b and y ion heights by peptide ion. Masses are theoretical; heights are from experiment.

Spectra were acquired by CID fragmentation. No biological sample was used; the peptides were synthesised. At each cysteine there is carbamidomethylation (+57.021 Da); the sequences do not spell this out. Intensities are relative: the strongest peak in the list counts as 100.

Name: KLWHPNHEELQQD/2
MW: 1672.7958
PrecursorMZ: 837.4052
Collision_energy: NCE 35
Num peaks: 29
242.19 1 b2+
262.10 4 y2+
390.16 3 y3+
428.27 5 b3+
457.24 1 b7++
503.25 3 y4+
565.32 42 b4+
586.29 4 b9++
623.78 2 y10++
632.29 1 y5+
642.83 11 b10++
662.38 3 b5+
706.86 63 b11++
716.82 7 y11++
761.33 3 y6+
770.89 100 b12++
773.36 10 y12++
776.42 7 b6+
898.39 7 y7+
913.48 7 b7+
1012.43 4 y8+
1042.52 12 b8+
1109.49 48 y9+
1171.56 19 b9+
1246.54 12 y10+
1284.65 27 b10+
1412.71 17 b11+
1432.62 1 y11+
1545.71 1 y12+

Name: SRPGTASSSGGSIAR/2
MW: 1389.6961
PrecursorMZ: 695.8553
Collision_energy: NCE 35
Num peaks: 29
244.14 30 b2+
246.16 2 y2+
324.18 1 y7++
341.19 4 b3+
359.24 3 y3+
398.21 2 b4+
411.21 5 y9++
444.71 4 b10++
446.27 14 y4+
499.26 2 b5+
503.29 4 y5+
560.32 10 y6+
570.30 10 b6+
574.29 44 y13++
608.80 6 b14++
647.35 47 y7+
652.34 17 y14++
657.33 9 b7+
734.38 23 y8+
744.36 5 b8+
821.41 22 y9+
892.45 20 y10+
945.44 10 b11+
993.50 4 y11+
1032.47 8 b12+
1050.52 7 y12+
1145.55 22 b13+
1147.57 100 y13+
1216.59 20 b14+

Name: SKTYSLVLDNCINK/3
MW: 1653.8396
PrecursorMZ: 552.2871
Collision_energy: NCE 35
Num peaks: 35
159.09 2 b3++
216.13 13 b2+
261.16 23 y2+
284.14 1 b5++
317.18 2 b3+
324.66 7 y5++
340.68 5 b6++
374.24 15 y3+
382.17 16 y6++
390.22 57 b7++
438.72 96 y7++
446.76 62 b8++
480.25 9 b4+
488.25 36 y8++
504.27 80 b9++
534.27 40 y4+
544.79 4 y9++
567.28 6 b5+
588.31 6 y10++
641.31 29 b11++
648.31 27 y5+
669.84 5 y11++
680.36 49 b6+
697.85 100 b12++
720.36 6 y12++
754.87 71 b13++
763.34 95 y6+
779.43 96 b7+
784.41 5 y13++
876.42 59 y7+
892.51 10 b8+
975.49 9 y8+
1007.54 28 b9+
1121.58 1 b10+
1281.61 1 b11+

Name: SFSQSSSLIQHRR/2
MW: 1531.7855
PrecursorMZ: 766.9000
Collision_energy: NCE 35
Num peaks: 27
235.11 5 b2+
322.14 2 b3+
331.22 4 y2+
450.20 90 b4+
455.27 1 y7++
468.28 4 y3+
537.23 5 b5+
542.30 6 y9++
596.34 10 y4+
606.33 39 y10++
624.26 7 b6+
649.85 46 y11++
679.84 12 b12++
709.42 15 y5+
711.29 100 b7+
723.38 44 y12++
822.51 1 y6+
824.38 1 b8+
909.54 2 y7+
937.46 1 b9+
996.57 2 y8+
1065.52 25 b10+
1083.60 2 y9+
1202.58 1 b11+
1211.66 2 y10+
1298.69 9 y11+
1358.68 3 b12+